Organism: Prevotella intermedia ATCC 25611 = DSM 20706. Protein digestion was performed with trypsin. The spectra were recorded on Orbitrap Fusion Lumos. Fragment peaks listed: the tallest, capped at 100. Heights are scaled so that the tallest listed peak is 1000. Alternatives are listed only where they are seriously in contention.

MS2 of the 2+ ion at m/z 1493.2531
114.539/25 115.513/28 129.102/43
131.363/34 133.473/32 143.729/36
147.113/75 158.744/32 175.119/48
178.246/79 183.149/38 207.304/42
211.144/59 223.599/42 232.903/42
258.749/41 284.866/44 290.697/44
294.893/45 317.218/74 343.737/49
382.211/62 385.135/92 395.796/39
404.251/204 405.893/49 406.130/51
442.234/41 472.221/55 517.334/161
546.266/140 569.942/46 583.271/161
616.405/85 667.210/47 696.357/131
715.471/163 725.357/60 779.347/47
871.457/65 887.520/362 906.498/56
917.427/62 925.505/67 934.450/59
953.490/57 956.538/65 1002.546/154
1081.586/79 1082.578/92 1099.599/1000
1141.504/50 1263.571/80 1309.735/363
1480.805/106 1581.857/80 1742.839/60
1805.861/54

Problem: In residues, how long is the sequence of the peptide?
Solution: Residues: 29.

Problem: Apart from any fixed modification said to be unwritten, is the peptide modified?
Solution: Yes, list oxidation on M7 and deamidation on N20.

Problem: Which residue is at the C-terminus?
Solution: Residue: lysine (K).

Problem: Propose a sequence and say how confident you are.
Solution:
#1 GINNFIM[Oxidation]GAVDQQTGNPLPN[Deamidated]GDVVISGIK - 99%

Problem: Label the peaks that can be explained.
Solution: 147.113: y1 | 317.218: y3 | 404.251: y4 | 517.334: y5 | 616.405: y6 | 715.471: y7 | 887.520: y9 | 1002.546: y10 | 1099.599: y11 | 1309.735: y13 | 1480.805: y15 | 1581.857: y16 | 546.266: b5 | 934.450: b9 | 129.102: y1-H2O | 1081.586: y11-H2O | 1082.578: y11-NH3 | 917.427: b9-NH3 | 183.149: internal PL-CO | 211.144: internal PL | 382.211: internal GNPL | 385.135: internal PN[Deamidated]GD | 583.271: internal PN[Deamidated]GDVV